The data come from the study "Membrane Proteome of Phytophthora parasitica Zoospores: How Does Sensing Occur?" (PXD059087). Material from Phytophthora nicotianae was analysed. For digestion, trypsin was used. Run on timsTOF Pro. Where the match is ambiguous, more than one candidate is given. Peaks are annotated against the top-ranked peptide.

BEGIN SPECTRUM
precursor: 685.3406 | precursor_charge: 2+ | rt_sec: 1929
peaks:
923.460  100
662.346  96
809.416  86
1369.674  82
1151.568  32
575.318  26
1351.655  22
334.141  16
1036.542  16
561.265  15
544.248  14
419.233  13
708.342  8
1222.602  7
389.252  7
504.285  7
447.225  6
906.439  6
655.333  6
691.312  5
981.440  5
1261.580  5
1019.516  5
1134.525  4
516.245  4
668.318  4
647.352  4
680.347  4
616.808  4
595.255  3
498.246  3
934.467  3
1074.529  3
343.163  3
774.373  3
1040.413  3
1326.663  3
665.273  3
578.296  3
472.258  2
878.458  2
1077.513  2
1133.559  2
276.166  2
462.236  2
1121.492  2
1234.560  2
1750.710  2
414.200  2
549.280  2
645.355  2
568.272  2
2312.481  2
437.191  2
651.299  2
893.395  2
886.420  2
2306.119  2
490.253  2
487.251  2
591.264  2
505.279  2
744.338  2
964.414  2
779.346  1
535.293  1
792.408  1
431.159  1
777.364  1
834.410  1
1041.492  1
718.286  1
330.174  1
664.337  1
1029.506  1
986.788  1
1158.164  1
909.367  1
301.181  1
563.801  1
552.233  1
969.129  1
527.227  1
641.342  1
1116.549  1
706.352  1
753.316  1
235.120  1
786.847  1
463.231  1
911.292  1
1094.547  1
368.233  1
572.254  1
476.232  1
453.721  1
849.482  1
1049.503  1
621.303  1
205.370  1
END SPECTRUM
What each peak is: 276.166 y2 +TR | 389.252 y3 +I | 504.285 y4 +D | 575.318 y5 +A | 662.346 y6 +S | 809.416 y7 +F | 923.460 y8 +N | 462.236 y8++ | 1036.542 y9 +L | 1151.568 y10 +D | 1222.602 y11 +A | 334.141 b3 +FAD | 447.225 b4 +L | 561.265 b5 +N | 708.342 b6 +F | 981.440 b9 +SAD | 487.251 y4-NH3 | 906.439 y8-NH3 | 453.721 y8-NH3++ | 1019.516 y9-NH3 | 1133.559 y10-H2O | 1134.525 y10-NH3 | 544.248 b5-NH3 | 691.312 b6-NH3 | 777.364 b7-H2O | 964.414 b9-NH3 | 419.233 a4 | 1369.674 precursor | 343.163 DLN internal | 414.200 ADLN internal
Candidate sequences:
1. FADLNFSADITR	very strong
Calculated monoisotopic mass: 1368.6674 Da | Precursor error: -0.5 ppm | Cleavages seen: 10 of 11 | Neutral mass: 1368.667 Da | Stretches of unproven order: T11-R12